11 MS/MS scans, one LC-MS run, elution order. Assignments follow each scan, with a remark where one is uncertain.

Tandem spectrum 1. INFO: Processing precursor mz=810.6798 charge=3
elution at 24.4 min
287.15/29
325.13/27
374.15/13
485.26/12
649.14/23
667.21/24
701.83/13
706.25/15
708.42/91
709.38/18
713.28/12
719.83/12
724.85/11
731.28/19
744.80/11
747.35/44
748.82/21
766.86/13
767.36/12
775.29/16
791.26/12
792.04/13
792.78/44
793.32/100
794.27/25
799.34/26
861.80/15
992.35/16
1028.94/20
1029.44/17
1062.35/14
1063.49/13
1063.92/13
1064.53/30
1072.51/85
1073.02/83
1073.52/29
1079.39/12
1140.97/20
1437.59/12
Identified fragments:
y3 287.15
y4 374.15
y10 992.35
y11 1079.39
b4 708.42
b12^2 719.83
b13^2 748.82
b14^2 792.04
b18^2 1028.94
b19^2 1072.51
y11-17 1062.35
b4 13C 709.38
Best match: [TMTpro]-TSSQPGSGDTESGSC[Carbamidomethyl]EANSPGN
Confidence: 60%
Other candidates: anything else (prob. 40%)

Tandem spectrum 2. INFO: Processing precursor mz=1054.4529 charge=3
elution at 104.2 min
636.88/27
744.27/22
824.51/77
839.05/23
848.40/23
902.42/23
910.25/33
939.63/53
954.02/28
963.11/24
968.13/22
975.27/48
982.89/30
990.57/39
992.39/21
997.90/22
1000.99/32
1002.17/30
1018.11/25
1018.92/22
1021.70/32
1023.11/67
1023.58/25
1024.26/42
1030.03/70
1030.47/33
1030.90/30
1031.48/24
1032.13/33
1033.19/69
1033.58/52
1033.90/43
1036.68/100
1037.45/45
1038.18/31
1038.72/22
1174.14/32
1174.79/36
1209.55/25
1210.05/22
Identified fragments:
y10^2 636.88
y17^2 1030.03
y19^2 1174.14
y20^2 1209.55
b9 975.27
b7 or b14^2 744.27
Best match: [Acetyl]-ATAVETEAC[Carbamidomethyl]QPTDASWESGGGGDDEM[Oxidation]K[TMTpro]
Confidence: 60%
Other candidates: anything else (prob. 40%)

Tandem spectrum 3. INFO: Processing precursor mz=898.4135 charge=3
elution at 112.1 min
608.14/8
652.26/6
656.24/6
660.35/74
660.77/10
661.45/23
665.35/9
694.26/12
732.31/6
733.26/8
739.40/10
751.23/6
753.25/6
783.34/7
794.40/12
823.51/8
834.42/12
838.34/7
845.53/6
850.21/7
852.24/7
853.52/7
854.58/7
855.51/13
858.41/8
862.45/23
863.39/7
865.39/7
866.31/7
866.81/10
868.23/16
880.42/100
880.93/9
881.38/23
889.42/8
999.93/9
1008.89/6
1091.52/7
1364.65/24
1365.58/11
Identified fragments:
y6 660.35
y18^2 866.81
b5 794.40
b8 1091.52
b11 1364.65
y8-17 858.41
y14^2 or a4 665.35
b11 13C 1365.58
Best match: [TMTpro]-SEDGTPAEDGTPAATGGSQPPSM[Oxidation]GR
Confidence: 60%
Other candidates: anything else (prob. 40%)

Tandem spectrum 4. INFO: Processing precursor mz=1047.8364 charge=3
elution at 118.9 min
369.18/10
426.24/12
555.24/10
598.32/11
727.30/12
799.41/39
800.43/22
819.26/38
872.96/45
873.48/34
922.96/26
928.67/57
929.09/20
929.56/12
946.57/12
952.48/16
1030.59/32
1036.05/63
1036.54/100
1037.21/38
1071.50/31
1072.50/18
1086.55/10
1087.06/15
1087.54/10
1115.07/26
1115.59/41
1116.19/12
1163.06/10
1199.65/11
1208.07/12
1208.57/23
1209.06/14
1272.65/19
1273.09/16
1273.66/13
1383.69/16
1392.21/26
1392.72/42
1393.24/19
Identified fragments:
y4 426.24
y7 799.41
y16^2 1036.05
y17^2 1086.55
y18^2 1115.07
y20^2 1208.57
y21^2 1272.65
y24^2 1392.21
b7 598.32
b8 727.30
b12 1071.50
y5-18 555.24
b21-18^2 1163.06
y8 or y24^3 928.67
b11-18 or y25^3 952.48
y7 13C 800.43
b12 13C 1072.50
Best match: [Acetyl]-SASAPAAEGEGTPTQPASEK[TMTpro]EPEM[Oxidation]PGPR
Confidence: 90%

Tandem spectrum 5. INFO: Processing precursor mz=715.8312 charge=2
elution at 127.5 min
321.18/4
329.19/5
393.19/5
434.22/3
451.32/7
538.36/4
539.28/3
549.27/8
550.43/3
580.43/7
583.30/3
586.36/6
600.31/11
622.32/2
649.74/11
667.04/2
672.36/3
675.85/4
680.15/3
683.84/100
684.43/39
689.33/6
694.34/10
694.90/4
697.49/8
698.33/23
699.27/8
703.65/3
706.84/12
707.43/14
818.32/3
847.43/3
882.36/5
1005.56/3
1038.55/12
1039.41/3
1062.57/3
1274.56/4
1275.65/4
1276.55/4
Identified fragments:
y3 393.19
y7 882.36
b1 434.22
b2 549.27
b6 1038.55
precursor-18^2 706.84
b2 13C 550.43
b6 13C 1039.41
Best match: [TMTpro]-EDIC[Carbamidomethyl]TDAM[Oxidation]R
Confidence: 90%

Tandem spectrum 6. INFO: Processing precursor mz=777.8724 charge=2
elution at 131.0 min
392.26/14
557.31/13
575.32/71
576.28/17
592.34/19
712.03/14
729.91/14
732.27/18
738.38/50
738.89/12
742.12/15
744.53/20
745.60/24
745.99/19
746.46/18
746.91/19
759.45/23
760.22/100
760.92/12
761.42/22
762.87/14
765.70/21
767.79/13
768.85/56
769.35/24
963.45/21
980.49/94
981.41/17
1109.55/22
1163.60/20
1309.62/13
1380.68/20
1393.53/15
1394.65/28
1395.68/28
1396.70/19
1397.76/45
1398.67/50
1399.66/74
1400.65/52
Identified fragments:
y5 575.32
y8 963.45
y10 1163.60
b1 392.26
b3 592.34
b6 980.49
b7 1109.55
b10 1380.68
y5-18 557.31
precursor-18^2 768.85
y5 13C 576.28
b6 13C 981.41
Best match: [TMTpro]-SAEC[Carbamidomethyl]IDEAAER
Confidence: 99%

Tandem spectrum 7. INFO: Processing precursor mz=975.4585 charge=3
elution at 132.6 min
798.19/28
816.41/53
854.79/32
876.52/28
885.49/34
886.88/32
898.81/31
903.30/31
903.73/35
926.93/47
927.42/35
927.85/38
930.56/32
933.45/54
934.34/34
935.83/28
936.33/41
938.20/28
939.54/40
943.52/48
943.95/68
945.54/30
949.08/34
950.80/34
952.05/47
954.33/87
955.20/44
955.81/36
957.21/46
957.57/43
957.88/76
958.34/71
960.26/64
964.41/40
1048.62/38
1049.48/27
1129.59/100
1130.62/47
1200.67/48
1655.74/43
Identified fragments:
y8 933.45
y10 1129.59
y11 1200.67
b7 1048.62
b12^2 798.19
b14^2 898.81
b15-18^2 938.20
y8 13C 934.34
b7 13C 1049.48
y10 13C 1130.62
Best match: [TMTpro]-QSATNLESEEDSEAPVDSTLNNNR
Confidence: 60%
Other candidates: anything else (prob. 40%)

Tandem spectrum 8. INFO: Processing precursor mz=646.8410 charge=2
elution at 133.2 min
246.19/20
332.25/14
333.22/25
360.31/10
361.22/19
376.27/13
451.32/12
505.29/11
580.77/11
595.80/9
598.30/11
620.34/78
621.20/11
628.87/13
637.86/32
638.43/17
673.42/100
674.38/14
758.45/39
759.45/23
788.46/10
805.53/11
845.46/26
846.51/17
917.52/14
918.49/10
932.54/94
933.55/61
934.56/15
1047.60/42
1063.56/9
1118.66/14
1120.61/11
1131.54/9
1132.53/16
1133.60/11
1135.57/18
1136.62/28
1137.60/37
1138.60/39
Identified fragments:
y2 246.19
y7 673.42
y8 788.46
y9 917.52
b1 376.27
b2 505.29
b3 620.34
b6 805.53
b8 1047.60
b9 1118.66
precursor-18^2 637.86
b3 13C 621.20
y7 13C 674.38
Best match: [TMTpro]-AEDGAGLEAR
Confidence: 99%

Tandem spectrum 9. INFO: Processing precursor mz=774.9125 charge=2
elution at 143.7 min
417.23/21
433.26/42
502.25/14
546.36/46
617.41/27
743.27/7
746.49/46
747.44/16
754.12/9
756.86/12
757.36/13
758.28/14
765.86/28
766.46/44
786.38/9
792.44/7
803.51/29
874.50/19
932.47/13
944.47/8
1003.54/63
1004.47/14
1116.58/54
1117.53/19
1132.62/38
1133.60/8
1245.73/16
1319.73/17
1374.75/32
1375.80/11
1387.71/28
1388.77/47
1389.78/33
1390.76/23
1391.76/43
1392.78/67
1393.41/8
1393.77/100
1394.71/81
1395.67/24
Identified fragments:
y3 417.23
y6 803.51
y7 932.47
y8 1003.54
y8^2 502.25
y9 1116.58
b1 433.26
b3 617.41
b4 746.49
b5 874.50
b7 1132.62
b8 1245.73
b9 1374.75
y6-17 786.38
y4 or b2 546.36
precursor-18^2 765.86
b4 13C 747.44
y8 13C 1004.47
y9 13C 1117.53
b7 13C 1133.60
b9 13C 1375.80
Best match: [TMTpro]-QLAEQEELER
Confidence: 99%

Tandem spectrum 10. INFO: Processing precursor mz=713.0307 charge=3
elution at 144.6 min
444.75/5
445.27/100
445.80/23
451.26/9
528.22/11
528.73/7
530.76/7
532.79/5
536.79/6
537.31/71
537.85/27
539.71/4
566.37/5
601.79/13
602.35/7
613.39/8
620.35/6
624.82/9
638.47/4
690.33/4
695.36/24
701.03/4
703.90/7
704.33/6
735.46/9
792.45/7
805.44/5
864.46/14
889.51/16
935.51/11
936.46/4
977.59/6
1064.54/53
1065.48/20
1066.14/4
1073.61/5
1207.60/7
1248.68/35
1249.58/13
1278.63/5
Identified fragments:
y1 451.26
y2 566.37
y3 695.36
y4 792.45
y5 889.51
y5^2 445.27
y7 1073.61
y7^2 537.31
y8^2 601.79
b6 935.51
b7 1064.54
b7^2 532.79
b9 1248.68
b9^2 624.82
y7-18^2 528.22
b6 13C 936.46
b7 13C 1065.48
b9 13C 1249.58
Best match: [TMTpro]-GLDDTEEPSPPEDK[TMTpro]
Confidence: 99%

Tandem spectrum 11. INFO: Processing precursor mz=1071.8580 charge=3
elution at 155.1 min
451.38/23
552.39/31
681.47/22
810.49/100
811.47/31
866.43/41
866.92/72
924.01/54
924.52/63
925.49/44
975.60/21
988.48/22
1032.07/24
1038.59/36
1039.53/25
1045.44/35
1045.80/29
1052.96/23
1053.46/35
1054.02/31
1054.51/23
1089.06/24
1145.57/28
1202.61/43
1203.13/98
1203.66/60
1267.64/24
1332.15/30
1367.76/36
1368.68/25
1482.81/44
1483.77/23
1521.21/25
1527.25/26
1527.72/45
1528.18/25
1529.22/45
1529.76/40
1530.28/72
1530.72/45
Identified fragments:
y1 451.38
y2 552.39
y3 681.47
y4 810.49
y5 925.49
y6 1038.59
y9 1367.76
y10 1482.81
b7 975.60
b14^2 866.92
b15^2 924.01
b16^2 988.48
b17^2 1053.46
b20^2 1202.61
y4 13C 811.47
y6 13C 1039.53
y9 13C 1368.68
y10 13C 1483.77
Best match: [TMTpro]-ASNGNARPETVTNDDEEALDEETK[TMTpro]
Confidence: 90%

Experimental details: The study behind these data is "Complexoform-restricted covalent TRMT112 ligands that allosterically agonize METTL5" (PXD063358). Origin (species): Homo sapiens. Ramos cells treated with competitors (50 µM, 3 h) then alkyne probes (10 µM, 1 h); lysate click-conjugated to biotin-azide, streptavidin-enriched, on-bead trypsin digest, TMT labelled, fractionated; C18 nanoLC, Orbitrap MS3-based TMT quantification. Sample conditions: strain: Ramos; material: cells; extract: streptavidin enrichment of probe-labelled proteins (protein-directed ABPP); method: TMT multiplex, MS3, Orbitrap; multiplexed conditions: DMSO or competitors FWG-1A, FWG-1B, FWG-2A, FWG-2B (50 µM, 3 h) followed by alkyne probes FWG-3A, FWG-3B, FWG-4A, FWG-4B (10 µM, 1 h); fraction: 02. The protein sample was treated with trypsin for digestion. Tandem mass spectra were obtained by CID. Fragment tolerance: 0.5 m/z.